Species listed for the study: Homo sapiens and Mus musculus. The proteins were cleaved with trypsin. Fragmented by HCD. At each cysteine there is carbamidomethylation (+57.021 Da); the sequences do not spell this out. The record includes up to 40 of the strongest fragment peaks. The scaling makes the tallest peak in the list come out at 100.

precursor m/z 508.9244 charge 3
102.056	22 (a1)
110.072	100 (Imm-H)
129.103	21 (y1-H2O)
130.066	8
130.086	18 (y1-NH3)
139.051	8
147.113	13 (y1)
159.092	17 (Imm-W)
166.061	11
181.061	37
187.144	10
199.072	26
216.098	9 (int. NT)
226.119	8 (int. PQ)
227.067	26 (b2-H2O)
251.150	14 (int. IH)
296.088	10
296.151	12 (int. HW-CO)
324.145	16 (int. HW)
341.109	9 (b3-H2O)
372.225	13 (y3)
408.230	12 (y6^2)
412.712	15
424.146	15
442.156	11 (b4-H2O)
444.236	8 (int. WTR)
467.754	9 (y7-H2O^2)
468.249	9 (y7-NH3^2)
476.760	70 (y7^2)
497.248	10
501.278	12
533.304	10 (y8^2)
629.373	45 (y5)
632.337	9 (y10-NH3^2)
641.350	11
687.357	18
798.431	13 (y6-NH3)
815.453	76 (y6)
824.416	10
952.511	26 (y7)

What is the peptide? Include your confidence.
EDNTIHWTRPQK, almost certain, 99%

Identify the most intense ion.
m/z 110.072: Imm-H, the immonium ion of histidine.

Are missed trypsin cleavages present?
Zero missed sites.

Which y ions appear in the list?
y1, y3, y5, y6, y7 and y8.

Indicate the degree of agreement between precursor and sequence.
The calculated m/z equals 508.9233; accordingly, the error equals +2.1 ppm.